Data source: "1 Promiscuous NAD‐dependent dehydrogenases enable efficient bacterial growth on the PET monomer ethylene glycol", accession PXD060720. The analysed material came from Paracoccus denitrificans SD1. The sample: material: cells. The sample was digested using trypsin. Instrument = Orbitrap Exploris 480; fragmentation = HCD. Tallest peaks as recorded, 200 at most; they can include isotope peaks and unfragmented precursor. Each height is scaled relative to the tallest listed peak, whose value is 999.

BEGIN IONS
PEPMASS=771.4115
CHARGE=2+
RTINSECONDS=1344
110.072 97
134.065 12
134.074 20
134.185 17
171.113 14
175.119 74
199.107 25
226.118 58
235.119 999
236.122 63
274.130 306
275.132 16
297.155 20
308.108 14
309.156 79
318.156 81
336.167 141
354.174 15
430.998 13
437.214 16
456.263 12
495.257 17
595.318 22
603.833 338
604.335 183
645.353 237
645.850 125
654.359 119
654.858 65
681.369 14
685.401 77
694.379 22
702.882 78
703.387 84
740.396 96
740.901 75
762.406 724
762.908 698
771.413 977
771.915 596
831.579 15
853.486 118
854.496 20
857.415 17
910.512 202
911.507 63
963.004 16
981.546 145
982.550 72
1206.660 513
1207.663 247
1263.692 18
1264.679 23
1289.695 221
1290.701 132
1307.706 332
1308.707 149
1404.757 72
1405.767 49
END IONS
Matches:
#1 HPTPQAGPAPVSGVAR (99%)
PTMs: none
Formula: C67H108N22O20
Calculated monoisotopic mass: 1540.8110 Da
Precursor error: -1.7 ppm
Bond coverage: 8 of 15
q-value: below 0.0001
Protein: Iron-sulfur cluster carrier protein (Pden_0581, A1AZJ9)
Residues: 108-123
Protein's organism: Paracoccus denitrificans
Neutral mass: 1540.808 Da
Labelled peaks:
- 235.12: b2
- 771.41: p²⁺
- 762.41: p-H2O²⁺
- 762.91: p-H2O²⁺ isotope
- 771.92: p²⁺ isotope
- 1206.66: y13
- 603.83: y13²⁺
- 1307.71: y14
- 1207.66: y13 isotope
- 645.35: y14-H2O²⁺
- 1289.70: y14-H2O
- 910.51: y10
- 604.34: y13²⁺ isotope
- 1308.71: y14 isotope
- 981.55: y11
- 336.17: b3
- 1290.70: y14-H2O isotope
- 645.85: y14-H2O²⁺ isotope
- 654.36: y14²⁺
- 853.49: y9
- 110.07: immonium H
- 703.39: y15²⁺ isotope
- 318.16: b3-H2O
- 702.88: y15²⁺
- 685.40: y7
- 175.12: y1
- 982.55: y11 isotope
- 1404.76: y15
- 654.86: y14²⁺ isotope
- 911.51: y10 isotope
- 236.12: b2 isotope
- 226.12: internal-PQ
- 1405.77: y15 isotope
- 199.11: internal-PT
- 595.32: y13-NH3²⁺
- 854.50: y9 isotope
- 297.16: internal-PQA
- 495.26: internal-PTPQA
- 171.11: internal-VA